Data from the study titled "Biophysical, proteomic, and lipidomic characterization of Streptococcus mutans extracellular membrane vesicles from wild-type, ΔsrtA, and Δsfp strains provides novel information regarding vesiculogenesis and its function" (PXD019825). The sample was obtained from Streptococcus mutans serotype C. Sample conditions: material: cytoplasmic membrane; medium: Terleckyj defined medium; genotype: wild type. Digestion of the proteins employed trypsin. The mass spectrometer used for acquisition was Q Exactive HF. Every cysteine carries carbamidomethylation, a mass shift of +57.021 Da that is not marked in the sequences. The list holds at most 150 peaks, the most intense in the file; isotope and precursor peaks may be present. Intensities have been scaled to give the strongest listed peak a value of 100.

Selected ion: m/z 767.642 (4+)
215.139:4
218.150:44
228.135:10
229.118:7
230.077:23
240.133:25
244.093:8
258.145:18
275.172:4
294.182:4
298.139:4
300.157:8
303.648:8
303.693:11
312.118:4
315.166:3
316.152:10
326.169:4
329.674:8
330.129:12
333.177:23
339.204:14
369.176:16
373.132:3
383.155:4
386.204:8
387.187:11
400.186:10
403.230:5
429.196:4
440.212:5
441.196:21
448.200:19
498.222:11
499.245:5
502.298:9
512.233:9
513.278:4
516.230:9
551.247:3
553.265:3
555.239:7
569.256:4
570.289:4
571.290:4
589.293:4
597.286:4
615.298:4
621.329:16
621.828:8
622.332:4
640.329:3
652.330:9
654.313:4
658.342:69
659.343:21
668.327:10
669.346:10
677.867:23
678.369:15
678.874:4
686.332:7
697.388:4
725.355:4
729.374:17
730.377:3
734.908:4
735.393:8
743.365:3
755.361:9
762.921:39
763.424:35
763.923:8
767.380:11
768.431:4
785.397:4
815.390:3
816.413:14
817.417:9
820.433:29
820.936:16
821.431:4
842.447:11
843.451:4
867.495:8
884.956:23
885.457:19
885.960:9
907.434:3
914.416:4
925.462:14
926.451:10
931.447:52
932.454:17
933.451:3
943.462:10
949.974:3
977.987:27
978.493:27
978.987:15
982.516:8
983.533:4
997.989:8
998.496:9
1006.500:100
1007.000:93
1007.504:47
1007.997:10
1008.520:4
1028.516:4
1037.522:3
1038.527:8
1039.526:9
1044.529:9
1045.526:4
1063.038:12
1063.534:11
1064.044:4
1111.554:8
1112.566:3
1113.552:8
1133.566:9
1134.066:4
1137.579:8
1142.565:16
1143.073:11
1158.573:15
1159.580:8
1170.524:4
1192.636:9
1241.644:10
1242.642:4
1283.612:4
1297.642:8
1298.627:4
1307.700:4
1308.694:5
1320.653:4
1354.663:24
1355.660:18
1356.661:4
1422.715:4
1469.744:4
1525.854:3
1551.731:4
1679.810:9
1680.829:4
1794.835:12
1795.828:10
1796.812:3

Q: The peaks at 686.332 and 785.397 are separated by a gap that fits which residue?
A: Between the peaks lies a gap of 99.065, matching valine (V), for which the residue mass is 99.068.

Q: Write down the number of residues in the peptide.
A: Residue count: 31.

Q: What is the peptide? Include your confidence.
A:
  GISVEAEVGTIGGEEDGIIGRGELAPIDDAK: 95%

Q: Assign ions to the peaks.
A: 215.14 = internal TI; 218.15 = y2+; 228.14 = internal IGG; 229.12 = internal VE; 240.13 = b3-H2O+; 244.09 = internal GGE; 258.15 = b3+; 300.16 = internal VEA; 312.12 = internal EAE-H2O; 315.17 = y3-H2O+; 316.15 = y3-NH3+; 326.17 = internal PID; 329.67 = y6++; 330.13 = internal EAE; 333.18 = y3+; 339.20 = b4-H2O+; 373.13 = internal GGEE; 387.19 = internal SVEA; 429.20 = internal VEAE; 441.20 = internal PIDD; 448.20 = y4+; 512.23 = internal PIDDA; 621.33 = y12++; 621.83 = y12++ 13C; 622.33 = y12++ 13C2; 640.33 = y6-H2O+; 652.33 = y19+++; 658.34 = y6+; 659.34 = y6+ 13C; 668.33 = b7-H2O+; 669.35 = y13-NH3++; 677.87 = y13++; 678.37 = y13++ 13C; 678.87 = y13++ 13C2; 686.33 = b7+; 729.37 = y7+; 730.38 = y7+ 13C; 762.92 = y15++; 763.42 = y15++ 13C; 763.92 = y15++ 13C2; 785.40 = b8+; 820.43 = y16++; 820.94 = y16++ 13C; 821.43 = y16++ 13C2; 842.45 = y8+; 843.45 = y8+ 13C; 884.96 = y17++; 885.46 = y17++ 13C; 885.96 = y17++ 13C2; 925.46 = b10-H2O+; 943.46 = b10+; 977.99 = y19++; 978.49 = y19++ 13C; 978.99 = y19++ 13C2; 997.99 = y20-NH3++; 998.50 = y20-NH3++ 13C; 1006.50 = y20++; 1007.00 = y20++ 13C; 1007.50 = y20++ 13C2; 1008.00 = y20++ 13C3; 1028.52 = y10+; 1038.53 = b11-H2O+; 1039.53 = b11-H2O+ 13C; 1063.04 = y21++; 1063.53 = y21++ 13C; 1064.04 = y21++ 13C2; 1113.55 = b23++; 1133.57 = y23-NH3++; 1134.07 = y23-NH3++ 13C; 1241.64 = y12+; 1242.64 = y12+ 13C

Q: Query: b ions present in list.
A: b3, b7, b8, b10 and b23.

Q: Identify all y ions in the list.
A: y2, y3, y4, y6, y7, y8, y10, y12, y13, y15, y16, y17, y19, y20 and y21.

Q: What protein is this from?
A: Fructose-bisphosphate aldolase (fba, Q9ZES7), residues 30 to 60.

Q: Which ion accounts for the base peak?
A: What appears at m/z 1006.500 is y20++, namely the last 20 residues (GGEEDGIIGRGELAPIDDAK), charge 2+.